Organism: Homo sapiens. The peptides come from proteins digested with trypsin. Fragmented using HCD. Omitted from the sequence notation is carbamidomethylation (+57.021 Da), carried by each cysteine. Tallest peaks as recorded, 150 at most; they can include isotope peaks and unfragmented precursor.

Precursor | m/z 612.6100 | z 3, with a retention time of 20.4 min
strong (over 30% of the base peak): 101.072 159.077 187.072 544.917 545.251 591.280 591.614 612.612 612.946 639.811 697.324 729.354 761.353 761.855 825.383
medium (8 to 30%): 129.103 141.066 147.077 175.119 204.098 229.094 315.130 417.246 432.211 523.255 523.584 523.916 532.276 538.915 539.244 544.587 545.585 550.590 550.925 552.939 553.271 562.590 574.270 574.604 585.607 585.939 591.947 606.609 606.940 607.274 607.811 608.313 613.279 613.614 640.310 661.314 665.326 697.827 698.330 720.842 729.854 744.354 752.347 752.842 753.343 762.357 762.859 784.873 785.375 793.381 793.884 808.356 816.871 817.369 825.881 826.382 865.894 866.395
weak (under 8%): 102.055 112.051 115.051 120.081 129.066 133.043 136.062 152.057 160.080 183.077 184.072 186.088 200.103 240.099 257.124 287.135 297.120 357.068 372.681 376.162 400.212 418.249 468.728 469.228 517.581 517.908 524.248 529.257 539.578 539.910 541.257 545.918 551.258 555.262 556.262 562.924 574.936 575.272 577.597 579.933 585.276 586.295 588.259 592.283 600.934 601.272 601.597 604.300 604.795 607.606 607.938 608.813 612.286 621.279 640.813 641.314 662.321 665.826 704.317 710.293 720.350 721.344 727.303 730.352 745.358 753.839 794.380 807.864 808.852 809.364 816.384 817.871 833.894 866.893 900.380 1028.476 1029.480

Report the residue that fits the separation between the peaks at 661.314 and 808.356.
Subtraction gives 147.042, which matches the residue mass of methionine (M) with oxidation (147.035).

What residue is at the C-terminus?
R, that is, arginine.

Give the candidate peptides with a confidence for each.
DAQQDARDKM[Oxidation]EDIER
Match probability: 0.99

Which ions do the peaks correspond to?
parent 3+ at 612.612, parent 3+ M+1 at 612.946, a2 at 159.077, parent-CH4SO 3+ at 591.280, y12 2+ at 761.353, y11 2+ at 697.324, y12 2+ M+1 at 761.855, parent-CH4SO 3+ M+1 at 591.614, b2 at 187.072, y13 2+ at 825.383, imm. Q at 101.072, y10 2+ at 639.811, y12-CH4SO 2+ at 729.354, y13 2+ M+1 at 825.881, y13-NH3 2+ at 816.871, parent 3+ M+2 at 613.279, y10 2+ M+1 at 640.310, y11 2+ M+1 at 697.827, y1 at 175.119, y3 at 417.246, y12-CH4SO 2+ M+1 at 729.854, y12-NH3 2+ at 752.842, y13-CH4SO 2+ at 793.381, parent-NH3 3+ at 606.940, y10-CH4SO 2+ at 607.811, y12 2+ M+2 at 762.357, y14 3+ at 574.270, b3 at 315.130, y13-NH3 2+ M+1 at 817.369, y14 3+ M+1 at 574.604, y6 at 808.356, y5 at 661.314, parent 3+ M+3 at 613.614, y11-CH4SO 2+ at 665.326, parent-NH3 3+ M+1 at 607.274, y13 3+ at 550.590, y13-CH4SO 2+ M+1 at 793.884, y12-NH3 2+ M+1 at 753.343, parent-CH4SO 3+ M+2 at 591.947, y10-CH4SO 2+ M+1 at 608.313, y12-H2O 2+ at 752.347, parent-H2O 3+ at 606.609, y4 at 532.276, y13 3+ M+1 at 550.925, y12 2+ M+3 at 762.859, y6-CH4SO at 744.354, y13 2+ M+2 at 826.382, y11 2+ M+2 at 698.330, y13-NH3 2+ M+2 at 817.871, y7 2+ at 468.728, y11-CH4SO 2+ M+1 at 665.826, internal AQ at 200.103, parent-NH3 3+ M+2 at 607.606, parent-CH4SO 3+ M+3 at 592.283, parent-NH3 3+ M+3 at 607.938, y13 3+ M+2 at 551.258, b9 at 1028.476, y3 M+1 at 418.249, imm. E at 102.055, b12 2+ at 710.293, y10 2+ M+2 at 640.813, y14 3+ M+3 at 575.272, b8 at 900.380, y14 3+ M+2 at 574.936, b3-H2O at 297.120, y6 M+1 at 809.364, a2 M+1 at 160.080, y12-CH4SO 2+ M+2 at 730.352, internal QQ at 257.124, y6-CH4SO M+1 at 745.358, y12-NH3 2+ M+2 at 753.839, y13-H2O 2+ at 816.384, y5 M+1 at 662.321, y13-CH4SO 2+ M+2 at 794.380, y10-CH4SO 2+ M+2 at 608.813, b10 2+ at 588.259, y10 2+ M+3 at 641.314, a3 at 287.135, y7 2+ M+1 at 469.228, b9 M+1 at 1029.480